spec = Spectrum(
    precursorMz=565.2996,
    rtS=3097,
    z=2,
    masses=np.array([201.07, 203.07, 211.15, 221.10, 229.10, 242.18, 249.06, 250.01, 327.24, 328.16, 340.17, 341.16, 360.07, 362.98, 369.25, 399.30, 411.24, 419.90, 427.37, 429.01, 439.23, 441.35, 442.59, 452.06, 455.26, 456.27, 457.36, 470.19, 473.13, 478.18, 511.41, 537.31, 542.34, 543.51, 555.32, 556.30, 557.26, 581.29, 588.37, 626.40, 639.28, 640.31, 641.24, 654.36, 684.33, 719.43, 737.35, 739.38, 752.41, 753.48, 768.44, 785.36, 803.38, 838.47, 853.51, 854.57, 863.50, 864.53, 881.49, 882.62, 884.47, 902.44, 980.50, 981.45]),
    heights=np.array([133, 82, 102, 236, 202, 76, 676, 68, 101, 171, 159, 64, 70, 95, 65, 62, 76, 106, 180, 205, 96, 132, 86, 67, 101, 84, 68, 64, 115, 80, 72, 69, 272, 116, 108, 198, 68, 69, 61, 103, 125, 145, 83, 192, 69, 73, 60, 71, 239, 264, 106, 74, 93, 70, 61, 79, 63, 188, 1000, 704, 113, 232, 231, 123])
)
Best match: LKGQDPLEVM, 99%
Mods: none
Calculated mass: 1128.5849 Da
Mass error: -0.2 ppm
Backbone bonds with an ion: 7 of 9
Measured neutral mass: 1128.585 Da
Interpreted peaks: 242.18 [b2], 249.06 [y2], 360.07 [y3-H2O], 399.30 [a4], 427.37 [b4], 441.35 [b8++], 542.34 [b5], 543.51 [b5 iso1], 556.30 [prec-H2O++], 588.37 [y5], 639.28 [b6], 752.41 [b7], 853.51 [a8], 863.50 [b8-H2O], 881.49 [b8], 882.62 [b8 iso1], 980.50 [b9], 981.45 [b9 iso1]

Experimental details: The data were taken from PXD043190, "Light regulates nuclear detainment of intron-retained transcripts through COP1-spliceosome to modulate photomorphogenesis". The sample material stems from Arabidopsis thaliana. Sample details: genotype: DCS5 overexpression (YFP tag); treatment: immunoprecipitation bait DCS5 (YFP tag). The digesting enzyme was trypsin. The spectra come from Orbitrap Fusion, and fragmentation was by HCD. Fragment masses are of low resolution, good to about 0.5 m/z.